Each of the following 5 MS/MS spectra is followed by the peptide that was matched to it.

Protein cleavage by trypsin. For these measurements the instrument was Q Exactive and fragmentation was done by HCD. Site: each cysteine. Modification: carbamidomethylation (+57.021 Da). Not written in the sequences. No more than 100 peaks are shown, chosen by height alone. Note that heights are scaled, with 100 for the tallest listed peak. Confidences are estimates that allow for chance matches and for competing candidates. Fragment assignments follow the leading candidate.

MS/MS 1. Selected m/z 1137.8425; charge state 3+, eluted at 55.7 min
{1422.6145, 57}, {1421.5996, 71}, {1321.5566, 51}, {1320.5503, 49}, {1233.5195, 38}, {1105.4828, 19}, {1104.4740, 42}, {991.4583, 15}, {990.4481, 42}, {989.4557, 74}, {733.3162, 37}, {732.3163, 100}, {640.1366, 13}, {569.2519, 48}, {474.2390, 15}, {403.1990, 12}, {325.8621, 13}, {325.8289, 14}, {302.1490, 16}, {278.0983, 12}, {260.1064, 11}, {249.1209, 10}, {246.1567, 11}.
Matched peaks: y(2) +AR = 246.1567, y(4) +YC = 569.2519, y(5) +Y = 732.3163, y(8) +SAV = 989.4557, y(9) +D = 1104.4740, y(10) +E = 1233.5195, y(11) +S = 1320.5503, y(12) +T = 1421.5996, b(3)-H2O = 302.1490, b(4)-H2O = 403.1990, b(5)-H2O = 474.2390, internal MQ = 260.1064, y(5) 13C = 733.3162, y(9) 13C = 1105.4828, y(11) 13C = 1321.5566, y(12) 13C = 1422.6145
Matches:
1. ATFTADTSSNTAYMQLSSLTSEDSAVYYCAR (90%)

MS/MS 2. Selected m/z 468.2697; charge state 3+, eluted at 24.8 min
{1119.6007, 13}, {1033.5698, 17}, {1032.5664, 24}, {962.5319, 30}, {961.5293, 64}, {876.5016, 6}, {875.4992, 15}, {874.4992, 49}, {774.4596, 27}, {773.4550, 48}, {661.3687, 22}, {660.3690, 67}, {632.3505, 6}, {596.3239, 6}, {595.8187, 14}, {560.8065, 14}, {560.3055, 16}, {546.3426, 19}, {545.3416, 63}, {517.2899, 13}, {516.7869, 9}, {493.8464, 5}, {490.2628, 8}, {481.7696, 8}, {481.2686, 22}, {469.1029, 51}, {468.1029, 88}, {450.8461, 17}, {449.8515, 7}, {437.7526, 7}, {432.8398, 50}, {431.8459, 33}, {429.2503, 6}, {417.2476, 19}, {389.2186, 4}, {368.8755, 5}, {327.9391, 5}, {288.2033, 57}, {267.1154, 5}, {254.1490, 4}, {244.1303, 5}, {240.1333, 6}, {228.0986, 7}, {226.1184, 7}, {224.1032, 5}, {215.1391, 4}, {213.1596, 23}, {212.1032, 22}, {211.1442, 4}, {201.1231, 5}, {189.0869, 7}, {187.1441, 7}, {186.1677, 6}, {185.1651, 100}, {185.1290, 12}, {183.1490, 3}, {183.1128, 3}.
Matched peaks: y(2) +LR = 288.2033, y(3) +E = 417.2476, y(4) +K = 545.3416, y(5) +D = 660.3690, y(6) +L = 773.4550, y(7) +T = 874.4992, y(7)(2+) = 437.7526, y(8) +S = 961.5293, y(8)(2+) = 481.2686, y(9) +A = 1032.5664, y(9)(2+) = 516.7869, y(10) +S = 1119.6007, y(10)(2+) = 560.3055, y(11)(2+) +A = 595.8187, b(2) +VL = 213.1596, a(2) = 185.1651, internal LA = 185.1290, internal TL-CO = 187.1441, internal ST = 189.0869, internal TL = 215.1391, internal DK = 244.1303, a(2) 13C = 186.1677, y(8)(2+) 13C = 481.7696, y(4) 13C = 546.3426, y(10)(2+) 13C = 560.8065, y(11)(2+) 13C = 596.3239, y(5) 13C = 661.3687, y(6) 13C = 774.4596, y(7) 13C = 875.4992, y(7) 13C2 = 876.5016, y(8) 13C = 962.5319, y(9) 13C = 1033.5698
Matches:
1. VLASASTLDKELR (99%)

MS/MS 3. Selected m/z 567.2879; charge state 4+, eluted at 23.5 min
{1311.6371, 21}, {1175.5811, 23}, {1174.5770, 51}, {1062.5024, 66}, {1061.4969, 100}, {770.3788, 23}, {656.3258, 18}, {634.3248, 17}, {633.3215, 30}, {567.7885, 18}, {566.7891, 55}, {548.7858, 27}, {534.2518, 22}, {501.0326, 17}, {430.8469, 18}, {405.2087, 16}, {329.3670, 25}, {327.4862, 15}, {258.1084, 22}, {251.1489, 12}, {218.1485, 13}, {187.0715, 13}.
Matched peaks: y(3) +TER = 405.2087, y(4) +E = 534.2518, y(5) +V = 633.3215, y(6) +H = 770.3788, y(9) +GAY = 1061.4969, y(10) +I = 1174.5770, y(11) +H = 1311.6371, y(11)(2+) = 656.3258, internal GE = 187.0715, internal HI = 251.1489, internal AGE = 258.1084, y(5) 13C = 634.3248, y(9) 13C = 1062.5024, y(10) 13C = 1175.5811
Matches:
1. VAAGEAGGITQHIGAYHVETER (90%)

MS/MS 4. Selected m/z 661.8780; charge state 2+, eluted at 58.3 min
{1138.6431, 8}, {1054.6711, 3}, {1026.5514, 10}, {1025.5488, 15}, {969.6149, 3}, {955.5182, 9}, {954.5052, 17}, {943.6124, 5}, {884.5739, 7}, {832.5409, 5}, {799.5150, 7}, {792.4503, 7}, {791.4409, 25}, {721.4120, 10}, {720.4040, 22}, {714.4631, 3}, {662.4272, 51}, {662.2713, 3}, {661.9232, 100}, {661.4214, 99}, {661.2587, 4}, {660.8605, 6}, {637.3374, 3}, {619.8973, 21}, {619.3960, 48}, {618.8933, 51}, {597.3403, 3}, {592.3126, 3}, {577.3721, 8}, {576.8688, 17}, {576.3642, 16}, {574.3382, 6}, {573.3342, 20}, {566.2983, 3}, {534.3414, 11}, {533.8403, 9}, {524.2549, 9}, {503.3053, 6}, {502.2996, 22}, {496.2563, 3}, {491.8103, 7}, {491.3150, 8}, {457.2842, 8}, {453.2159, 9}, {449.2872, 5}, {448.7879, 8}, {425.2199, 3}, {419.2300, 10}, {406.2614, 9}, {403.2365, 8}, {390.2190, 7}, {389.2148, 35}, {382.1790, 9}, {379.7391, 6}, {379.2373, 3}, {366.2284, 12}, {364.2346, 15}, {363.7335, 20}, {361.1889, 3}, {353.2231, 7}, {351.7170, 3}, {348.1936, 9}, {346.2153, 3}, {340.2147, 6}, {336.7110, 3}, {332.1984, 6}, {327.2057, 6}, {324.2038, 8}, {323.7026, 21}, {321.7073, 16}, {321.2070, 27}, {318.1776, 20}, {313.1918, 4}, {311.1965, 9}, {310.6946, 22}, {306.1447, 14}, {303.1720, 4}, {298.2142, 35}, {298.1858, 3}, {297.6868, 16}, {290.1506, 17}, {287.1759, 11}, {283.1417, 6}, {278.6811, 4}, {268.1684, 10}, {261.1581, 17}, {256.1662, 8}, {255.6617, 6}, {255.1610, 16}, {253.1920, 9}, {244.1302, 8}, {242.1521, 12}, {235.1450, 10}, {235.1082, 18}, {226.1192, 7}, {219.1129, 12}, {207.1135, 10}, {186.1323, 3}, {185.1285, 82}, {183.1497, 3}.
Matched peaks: y(2) +NK = 261.1581, y(3) +G = 318.1776, y(4) +A = 389.2148, y(5) +L = 502.2996, y(6) +A = 573.3342, y(6)(2+) = 287.1759, y(7) +F = 720.4040, y(8) +A = 791.4409, y(9) +Y = 954.5052, y(10) +A = 1025.5488, y(11) +L = 1138.6431, b(2) +AL = 185.1285, b(3) +L = 298.2142, y(2)-NH3 = 244.1302, internal LAG = 242.1521, internal ALA = 256.1662, internal AFA = 290.1506, internal AYA = 306.1447, internal FAL = 332.1984, internal LAY = 348.1936, internal YAF = 382.1790, internal AFAL = 403.2365, internal LAYA = 419.2300, internal AYAF = 453.2159, b(2) 13C = 186.1323, y(4) 13C = 390.2190, y(5) 13C = 503.3053, y(6) 13C = 574.3382, y(7) 13C = 721.4120, y(8) 13C = 792.4503, y(10) 13C = 1026.5514
Matches:
1. ALLAYAFALAGNK (99%)

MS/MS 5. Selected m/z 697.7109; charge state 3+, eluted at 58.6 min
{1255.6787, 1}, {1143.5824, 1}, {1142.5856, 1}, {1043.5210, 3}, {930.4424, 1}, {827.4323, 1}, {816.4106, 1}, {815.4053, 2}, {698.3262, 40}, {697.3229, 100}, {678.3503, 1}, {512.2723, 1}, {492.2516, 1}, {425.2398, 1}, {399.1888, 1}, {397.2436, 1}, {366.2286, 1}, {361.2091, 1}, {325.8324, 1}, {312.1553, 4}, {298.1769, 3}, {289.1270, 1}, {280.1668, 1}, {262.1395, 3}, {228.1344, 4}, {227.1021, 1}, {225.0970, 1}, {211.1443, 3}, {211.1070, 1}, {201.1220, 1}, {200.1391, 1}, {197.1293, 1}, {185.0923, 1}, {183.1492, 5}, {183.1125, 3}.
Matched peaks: y(2) +DK = 262.1395, y(3) +V = 361.2091, y(4) +M = 492.2516, y(6) +SV = 678.3503, y(7) +H = 815.4053, y(8) +D = 930.4424, y(9) +I = 1043.5210, y(10) +V = 1142.5856, y(11) +L = 1255.6787, y(15)(2+) = 827.4323, b(2) +IN = 228.1344, b(2)-NH3 = 211.1070, a(2) = 200.1391, internal LS-H2O = 183.1125, internal PL-CO = 183.1492, internal SP = 185.0923, internal PV = 197.1293, internal LS = 201.1220, internal PL = 211.1443, internal HS = 225.0970, internal PLS-H2O = 280.1668, internal PLS = 298.1769, internal PVD = 312.1553, internal LSPV = 397.2436, internal SPVD = 399.1888, internal PVDL = 425.2398, y(7) 13C = 816.4106, y(10) 13C = 1143.5824
Matches:
1. INPLSPVDLVIDHSVMVDK (99%)